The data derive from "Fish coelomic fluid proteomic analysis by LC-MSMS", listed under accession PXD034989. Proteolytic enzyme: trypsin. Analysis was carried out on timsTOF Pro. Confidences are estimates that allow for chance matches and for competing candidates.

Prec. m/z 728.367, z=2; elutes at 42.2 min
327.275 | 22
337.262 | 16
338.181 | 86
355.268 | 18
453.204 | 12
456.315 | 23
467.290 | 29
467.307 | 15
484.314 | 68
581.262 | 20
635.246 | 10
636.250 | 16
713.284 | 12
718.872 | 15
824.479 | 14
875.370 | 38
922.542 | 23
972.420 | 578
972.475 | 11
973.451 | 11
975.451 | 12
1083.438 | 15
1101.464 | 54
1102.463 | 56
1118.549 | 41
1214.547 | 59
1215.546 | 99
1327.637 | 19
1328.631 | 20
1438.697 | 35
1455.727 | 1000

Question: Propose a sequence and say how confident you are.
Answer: KLLEPYMQDYR
Match confidence: high

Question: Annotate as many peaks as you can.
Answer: y2 +YR 338.181, y3 +D 453.204, y4 +Q 581.262, y6 +YM 875.370, y7 +P 972.420, y8 +E 1101.464, y9 +L 1214.547, y10 +L 1327.637, b3 +KLL 355.268, b4 +E 484.314, b9 1118.549, y8-H2O 1083.438, b3-H2O 337.262, b4-NH3 467.290, a3 327.275, a4 456.315, p 1455.727, int PYMQD 635.246, y8 isotope 1102.463, y10 isotope 1328.631

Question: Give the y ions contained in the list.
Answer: y2, y3, y4, y6, y7, y8, y9 and y10.

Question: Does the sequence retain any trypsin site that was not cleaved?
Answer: missed=1; after K1.

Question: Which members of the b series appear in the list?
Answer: b3, b4 and b9.